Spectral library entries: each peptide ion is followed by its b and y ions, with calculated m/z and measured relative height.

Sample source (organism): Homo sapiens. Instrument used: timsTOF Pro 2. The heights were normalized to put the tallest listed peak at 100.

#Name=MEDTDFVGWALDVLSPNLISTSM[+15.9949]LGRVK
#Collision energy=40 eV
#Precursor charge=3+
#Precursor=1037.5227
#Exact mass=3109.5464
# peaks
477.165,34% b4
497.771,50% y9^2
592.192,68% b5
716.403,58% y13^2
739.260,63% b6
759.919,100% y14^2
816.461,77% y15^2
838.329,34% b7
895.350,46% b8
980.051,56% y18^2
1015.569,42% y19^2
1081.430,12% b9
1108.609,75% y20^2
1137.120,80% y21^2
1152.467,14% b10
1186.654,41% y22^2
1260.188,46% y23^2
1425.739,39% y26^2

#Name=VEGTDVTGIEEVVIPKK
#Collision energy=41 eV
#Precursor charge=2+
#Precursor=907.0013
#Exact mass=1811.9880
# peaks
372.261,81% y3
485.345,78% y4
502.214,44% b5
584.413,100% y5
702.330,19% b7
812.524,30% y7
941.567,60% y8
1054.651,65% y9
1111.672,78% y10
1130.521,42% b11
1212.720,49% y11
1229.590,59% b12
1328.658,60% b13
1426.815,42% y13
1441.742,9% b14
1538.795,56% b15

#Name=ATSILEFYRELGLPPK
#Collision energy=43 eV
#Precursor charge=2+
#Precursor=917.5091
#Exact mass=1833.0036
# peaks
244.166,99% y2
341.218,95% y3
454.302,86% y4
511.324,95% y5
615.335,57% b6
624.408,88% y6
1072.615,28% y9
1219.683,100% y10
1348.726,55% y11
1493.800,63% b13

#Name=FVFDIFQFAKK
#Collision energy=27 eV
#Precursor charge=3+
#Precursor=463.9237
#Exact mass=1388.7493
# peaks
247.144,54% b2
275.208,76% y2
346.245,12% y3
441.266,100% y7^2
493.313,35% y4
509.239,52% b4
572.313,63% y9^2
621.372,37% y5
768.440,54% y6
881.524,23% y7
996.551,37% y8

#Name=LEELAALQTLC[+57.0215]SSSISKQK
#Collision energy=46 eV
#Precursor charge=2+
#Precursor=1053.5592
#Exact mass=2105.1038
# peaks
485.261,71% b4
490.298,94% y4
556.298,100% b5
627.335,62% b6
690.414,72% y6
969.525,29% b9
1238.641,75% y11
1366.699,33% y12
1550.821,58% y14

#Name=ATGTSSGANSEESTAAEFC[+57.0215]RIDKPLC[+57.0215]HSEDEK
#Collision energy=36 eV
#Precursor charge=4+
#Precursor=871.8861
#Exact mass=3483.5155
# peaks
276.155,58% y2
331.161,51% b4
418.193,41% b5
505.225,86% b6
562.247,14% b7
621.793,100% y10^2
633.284,35% b8
747.327,52% b9
963.401,54% b11
1092.444,20% b12
1103.007,43% y18^2
1153.531,55% y19^2
1351.561,49% b15

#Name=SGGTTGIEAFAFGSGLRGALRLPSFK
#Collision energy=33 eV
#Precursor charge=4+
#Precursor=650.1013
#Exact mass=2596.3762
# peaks
202.082,19% b3
303.130,27% b4
374.229,40% y6^2
404.178,26% b5
461.199,39% b6
574.283,32% b7
657.904,37% y12^2
729.931,68% y14^2
774.363,32% b9
803.465,22% y15^2
838.983,64% y16^2
912.518,89% y17^2
921.431,10% b10
948.036,55% y18^2
1004.024,26% b21^2
1012.557,100% y19^2
1196.558,37% b13

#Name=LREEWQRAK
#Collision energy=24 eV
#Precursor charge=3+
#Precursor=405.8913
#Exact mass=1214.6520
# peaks
374.251,34% y3
399.235,76% b3
499.762,54% b7^2
502.310,48% y4
528.278,54% b4
535.281,100% b8^2
688.389,33% y5
714.357,78% b5
817.432,39% y6
842.416,39% b6

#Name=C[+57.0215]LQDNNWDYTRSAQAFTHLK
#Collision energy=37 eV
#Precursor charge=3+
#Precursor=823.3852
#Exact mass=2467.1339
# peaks
274.122,67% b2
402.181,64% b3
517.208,64% b4
631.250,45% b5
711.878,91% y12^2
769.392,37% y13^2
844.468,69% y7
862.431,100% y14^2
915.505,37% y8
931.373,47% b7
1002.537,60% y9
1033.988,77% y17^2
1046.400,53% b8
1098.017,72% y18^2
1154.559,58% y19^2